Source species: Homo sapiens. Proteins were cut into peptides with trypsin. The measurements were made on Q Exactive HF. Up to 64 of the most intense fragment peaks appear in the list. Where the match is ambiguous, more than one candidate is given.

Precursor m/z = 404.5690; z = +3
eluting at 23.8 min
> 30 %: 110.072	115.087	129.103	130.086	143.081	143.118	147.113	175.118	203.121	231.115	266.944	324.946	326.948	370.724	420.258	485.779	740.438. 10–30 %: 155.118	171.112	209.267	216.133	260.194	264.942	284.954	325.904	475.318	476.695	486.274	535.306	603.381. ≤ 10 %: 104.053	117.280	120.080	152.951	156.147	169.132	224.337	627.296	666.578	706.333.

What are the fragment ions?
y1-H2O at 129.103; y1 at 147.113; a2 at 115.087; imm. H at 110.072; y6^2 at 370.724; internal VM-CO at 203.121; b2 at 143.081; y1-NH3 at 130.086; y6 at 740.438; internal VM at 231.115; y8^2 at 485.779; y7^2 at 420.258; internal AV-CO at 143.118; y9^2 at 535.306; internal AV at 171.112; y5 at 603.381; internal SK at 216.133; y4 at 475.318; imm. M at 104.053

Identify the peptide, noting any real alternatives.
AAVMVHQLSKK, probability 99%